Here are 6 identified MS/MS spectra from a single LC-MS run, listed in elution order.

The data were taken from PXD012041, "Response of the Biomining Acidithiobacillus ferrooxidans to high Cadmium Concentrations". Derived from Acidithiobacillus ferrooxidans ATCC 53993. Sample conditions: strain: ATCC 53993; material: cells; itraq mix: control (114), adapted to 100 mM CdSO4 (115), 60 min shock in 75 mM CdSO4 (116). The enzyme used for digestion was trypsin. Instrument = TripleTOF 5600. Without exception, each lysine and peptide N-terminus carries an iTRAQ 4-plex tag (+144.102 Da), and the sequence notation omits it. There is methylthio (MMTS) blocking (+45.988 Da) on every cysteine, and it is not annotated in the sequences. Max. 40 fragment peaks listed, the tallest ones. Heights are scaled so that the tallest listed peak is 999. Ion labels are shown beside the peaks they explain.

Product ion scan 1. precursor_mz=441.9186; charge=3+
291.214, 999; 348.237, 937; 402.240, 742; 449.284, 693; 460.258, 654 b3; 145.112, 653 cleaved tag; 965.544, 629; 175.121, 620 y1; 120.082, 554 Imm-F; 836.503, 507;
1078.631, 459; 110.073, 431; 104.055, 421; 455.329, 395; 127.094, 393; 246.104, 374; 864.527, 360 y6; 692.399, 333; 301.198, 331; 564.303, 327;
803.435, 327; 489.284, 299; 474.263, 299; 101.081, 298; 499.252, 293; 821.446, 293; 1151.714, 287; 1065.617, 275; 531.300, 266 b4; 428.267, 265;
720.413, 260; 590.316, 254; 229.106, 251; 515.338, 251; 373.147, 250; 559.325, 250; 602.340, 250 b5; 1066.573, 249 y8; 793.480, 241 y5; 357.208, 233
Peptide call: ISDAAFQKR
Conf.: 95%

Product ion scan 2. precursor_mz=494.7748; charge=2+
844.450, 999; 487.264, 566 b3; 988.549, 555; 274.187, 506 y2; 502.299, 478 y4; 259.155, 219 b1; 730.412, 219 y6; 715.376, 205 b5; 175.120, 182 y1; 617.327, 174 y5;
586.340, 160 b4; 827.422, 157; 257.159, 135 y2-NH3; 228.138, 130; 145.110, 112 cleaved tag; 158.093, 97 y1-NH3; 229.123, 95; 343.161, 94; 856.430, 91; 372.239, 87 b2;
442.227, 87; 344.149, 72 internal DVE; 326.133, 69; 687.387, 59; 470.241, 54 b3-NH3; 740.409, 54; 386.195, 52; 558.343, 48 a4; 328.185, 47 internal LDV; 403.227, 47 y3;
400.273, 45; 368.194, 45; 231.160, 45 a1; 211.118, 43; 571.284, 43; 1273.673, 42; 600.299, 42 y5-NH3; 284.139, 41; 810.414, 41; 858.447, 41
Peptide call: NLDVEVR
Conf.: 99%

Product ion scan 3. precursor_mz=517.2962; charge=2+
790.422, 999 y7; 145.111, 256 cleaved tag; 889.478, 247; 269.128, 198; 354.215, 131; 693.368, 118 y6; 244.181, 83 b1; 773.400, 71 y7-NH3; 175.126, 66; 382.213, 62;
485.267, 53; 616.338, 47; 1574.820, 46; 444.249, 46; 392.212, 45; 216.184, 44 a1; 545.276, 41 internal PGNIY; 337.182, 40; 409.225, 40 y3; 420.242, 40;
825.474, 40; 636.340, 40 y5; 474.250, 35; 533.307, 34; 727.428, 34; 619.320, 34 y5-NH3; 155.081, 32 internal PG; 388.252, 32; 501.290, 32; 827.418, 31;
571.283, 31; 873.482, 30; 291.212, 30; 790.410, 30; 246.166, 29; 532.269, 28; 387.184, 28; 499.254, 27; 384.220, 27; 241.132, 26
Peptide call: VPGNIYAR
Conf.: 99%

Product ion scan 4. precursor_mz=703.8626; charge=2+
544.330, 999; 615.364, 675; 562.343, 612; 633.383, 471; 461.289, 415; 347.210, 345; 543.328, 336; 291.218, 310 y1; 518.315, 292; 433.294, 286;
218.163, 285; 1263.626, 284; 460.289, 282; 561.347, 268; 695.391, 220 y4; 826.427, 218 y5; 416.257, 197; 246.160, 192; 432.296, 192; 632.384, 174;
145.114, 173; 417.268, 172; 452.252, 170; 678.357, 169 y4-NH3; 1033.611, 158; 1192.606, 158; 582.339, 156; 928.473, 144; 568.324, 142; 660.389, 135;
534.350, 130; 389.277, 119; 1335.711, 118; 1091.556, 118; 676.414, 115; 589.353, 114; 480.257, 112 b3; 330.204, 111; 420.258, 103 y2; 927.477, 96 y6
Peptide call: ATYTMQFEK
Conf.: 90%

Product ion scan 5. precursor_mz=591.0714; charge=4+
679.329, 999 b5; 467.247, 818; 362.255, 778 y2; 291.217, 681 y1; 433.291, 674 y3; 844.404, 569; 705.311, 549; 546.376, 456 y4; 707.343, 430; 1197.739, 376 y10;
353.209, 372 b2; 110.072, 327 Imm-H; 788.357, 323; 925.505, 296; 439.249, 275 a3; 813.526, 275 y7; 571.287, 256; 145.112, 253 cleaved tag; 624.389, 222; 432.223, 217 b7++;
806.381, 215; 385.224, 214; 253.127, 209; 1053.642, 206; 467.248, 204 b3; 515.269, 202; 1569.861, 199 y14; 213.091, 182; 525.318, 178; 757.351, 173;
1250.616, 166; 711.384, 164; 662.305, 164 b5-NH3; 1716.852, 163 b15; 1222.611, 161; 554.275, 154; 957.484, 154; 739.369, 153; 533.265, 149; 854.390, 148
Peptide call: AHNPDLADADLRDPAVLAAK
Conf.: 99%

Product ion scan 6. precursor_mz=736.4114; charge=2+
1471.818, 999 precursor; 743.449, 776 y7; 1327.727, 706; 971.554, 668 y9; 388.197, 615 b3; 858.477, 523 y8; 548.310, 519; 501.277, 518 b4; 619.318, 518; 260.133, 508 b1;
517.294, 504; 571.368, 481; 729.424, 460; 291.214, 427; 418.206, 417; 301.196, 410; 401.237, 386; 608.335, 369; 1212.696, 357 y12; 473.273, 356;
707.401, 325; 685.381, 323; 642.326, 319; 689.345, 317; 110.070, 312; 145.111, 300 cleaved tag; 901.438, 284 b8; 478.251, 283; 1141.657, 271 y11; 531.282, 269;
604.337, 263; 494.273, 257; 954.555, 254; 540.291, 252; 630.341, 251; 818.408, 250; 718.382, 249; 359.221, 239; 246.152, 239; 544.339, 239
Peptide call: DAGILDGDILAVR
Conf.: 99%